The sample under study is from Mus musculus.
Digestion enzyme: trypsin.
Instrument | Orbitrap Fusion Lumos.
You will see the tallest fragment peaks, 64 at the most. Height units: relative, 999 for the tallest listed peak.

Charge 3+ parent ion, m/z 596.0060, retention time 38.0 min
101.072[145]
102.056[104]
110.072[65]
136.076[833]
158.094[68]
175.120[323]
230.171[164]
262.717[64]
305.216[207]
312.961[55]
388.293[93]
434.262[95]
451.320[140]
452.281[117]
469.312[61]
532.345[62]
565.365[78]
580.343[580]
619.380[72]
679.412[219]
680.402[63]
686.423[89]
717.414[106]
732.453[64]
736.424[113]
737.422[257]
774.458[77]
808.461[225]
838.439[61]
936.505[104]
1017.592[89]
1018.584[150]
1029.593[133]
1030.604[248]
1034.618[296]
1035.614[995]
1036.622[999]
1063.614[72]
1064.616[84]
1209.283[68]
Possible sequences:
1) (tmtpro)-FQVEQIGDNK(tmtpro) (confidence 99%)
Elemental formula: C67[13C]14H130N16[15N]4O24; Calculated monoisotopic mass: 1784.9918 Da; Backbone bonds with an ion: 9 of 9; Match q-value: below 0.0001; Taxon: Mus musculus; Measured neutral mass: 1784.996 Da; Order taken from the database: none
Identified fragments:
451.320 → y(1)
565.365 → y(2)
680.402 → y(3)
737.422 → y(4)
452.281 → b(1)
580.343 → b(2)
679.412 → b(3)
808.461 → b(4)
936.505 → b(5)
101.072 → Q immonium
102.056 → E immonium
305.216 → cleaved tag